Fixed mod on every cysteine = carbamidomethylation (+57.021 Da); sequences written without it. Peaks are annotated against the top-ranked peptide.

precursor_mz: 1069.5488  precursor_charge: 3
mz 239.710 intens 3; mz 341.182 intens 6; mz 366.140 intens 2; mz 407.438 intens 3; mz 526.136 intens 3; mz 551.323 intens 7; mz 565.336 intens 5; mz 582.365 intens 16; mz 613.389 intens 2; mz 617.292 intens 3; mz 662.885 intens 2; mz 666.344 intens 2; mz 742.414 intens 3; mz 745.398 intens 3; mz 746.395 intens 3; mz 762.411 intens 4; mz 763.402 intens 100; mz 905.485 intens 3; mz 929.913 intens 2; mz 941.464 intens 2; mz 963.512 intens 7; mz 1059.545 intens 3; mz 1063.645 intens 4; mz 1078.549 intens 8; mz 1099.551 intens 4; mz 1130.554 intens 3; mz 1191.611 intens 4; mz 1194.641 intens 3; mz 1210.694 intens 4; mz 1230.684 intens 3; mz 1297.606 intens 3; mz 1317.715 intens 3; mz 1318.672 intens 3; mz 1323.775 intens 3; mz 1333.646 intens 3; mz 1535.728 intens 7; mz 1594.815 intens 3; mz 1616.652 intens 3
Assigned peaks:
y7 763.402
b6 582.365
y10 1078.549
y9 963.512
y5 551.323
int. PSGV 341.182
b6-17 565.336
b11 1063.645
y11 1191.611
b12 1210.694
b13 1323.775
int. PN(deam)GYLA 617.292
y6 666.344
Call: KLPSGVPASLLM(ox)LYADNNDIDSIPN(deam)GYLAK, highly likely, 85%
Cleavages seen: 10 of 29 | Source protein: Lumican (lum, Q6IQQ7) | Observed mass: 3205.625 Da | Order not fixed by the main ion series: K1-V6, P7-L11, Y14-D19, S22-I23, G26-K30

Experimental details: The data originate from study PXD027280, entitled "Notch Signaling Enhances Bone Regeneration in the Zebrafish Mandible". Sampled organism(s): Danio rerio. Digestion was done with trypsin. The experiment used Q Exactive HF as its mass spectrometer. Fragment peaks have been charge-reduced to 1+ wherever their charge could be determined.